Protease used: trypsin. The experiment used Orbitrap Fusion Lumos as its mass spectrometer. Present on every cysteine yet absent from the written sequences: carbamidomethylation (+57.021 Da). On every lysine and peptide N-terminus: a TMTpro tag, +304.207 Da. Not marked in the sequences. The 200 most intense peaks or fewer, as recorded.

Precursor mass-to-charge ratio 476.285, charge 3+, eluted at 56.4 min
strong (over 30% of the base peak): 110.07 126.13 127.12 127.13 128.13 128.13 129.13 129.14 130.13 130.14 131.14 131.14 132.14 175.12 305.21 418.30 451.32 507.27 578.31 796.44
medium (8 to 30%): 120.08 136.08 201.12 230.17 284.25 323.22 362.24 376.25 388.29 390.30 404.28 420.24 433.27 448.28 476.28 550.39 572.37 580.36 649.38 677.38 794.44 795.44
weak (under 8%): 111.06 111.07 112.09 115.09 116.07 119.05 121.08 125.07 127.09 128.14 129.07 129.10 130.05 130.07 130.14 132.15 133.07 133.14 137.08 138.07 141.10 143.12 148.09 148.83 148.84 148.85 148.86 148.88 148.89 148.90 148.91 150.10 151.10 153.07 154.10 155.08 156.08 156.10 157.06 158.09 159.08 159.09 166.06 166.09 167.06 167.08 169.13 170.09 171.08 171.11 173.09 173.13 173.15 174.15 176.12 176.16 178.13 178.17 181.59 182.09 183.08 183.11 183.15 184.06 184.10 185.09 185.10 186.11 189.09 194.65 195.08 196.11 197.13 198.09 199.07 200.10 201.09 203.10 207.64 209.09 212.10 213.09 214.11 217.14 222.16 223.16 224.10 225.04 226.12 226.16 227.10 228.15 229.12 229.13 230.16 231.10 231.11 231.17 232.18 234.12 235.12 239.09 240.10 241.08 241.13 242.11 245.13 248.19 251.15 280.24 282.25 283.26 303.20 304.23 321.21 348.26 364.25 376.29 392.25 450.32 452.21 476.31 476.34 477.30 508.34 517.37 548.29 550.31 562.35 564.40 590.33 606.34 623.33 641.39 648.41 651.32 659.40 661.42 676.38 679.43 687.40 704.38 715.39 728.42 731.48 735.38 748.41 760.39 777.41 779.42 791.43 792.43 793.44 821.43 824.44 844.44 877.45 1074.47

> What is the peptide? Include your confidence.
SDAVAEVK (99%)

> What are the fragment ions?
reporter	126.13
reporter	127.12
reporter	127.13
reporter	128.13
reporter	128.13
reporter	128.14
reporter	129.13
reporter	129.14
reporter	130.13
reporter	130.14
reporter	130.14
reporter	131.14
reporter	131.14
reporter	132.14
reporter	132.15
reporter	133.14
y(1) 2+	226.16
tag ion	305.21
a(1)	364.25
b(1)	392.25
y(1)	451.32
p 3+	476.28
b(2)	507.27
a(3)	550.31
y(2)	550.39
b(3)	578.31
a(4)	649.38
y(3)-H2O	661.42
b(4)	677.38
y(3)	679.43
b(5)	748.41
b(6)	877.45

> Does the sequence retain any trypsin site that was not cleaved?
Missed sites: 0.

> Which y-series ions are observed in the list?
y1, y2 and y3.

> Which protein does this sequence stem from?
G protein-coupled receptor associated sorting protein 3 (Gprasp3, Q6PB60), residues 52 to 59 (other genes whose proteins hold it: 1).

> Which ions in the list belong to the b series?
b1, b2, b3, b4, b5 and b6.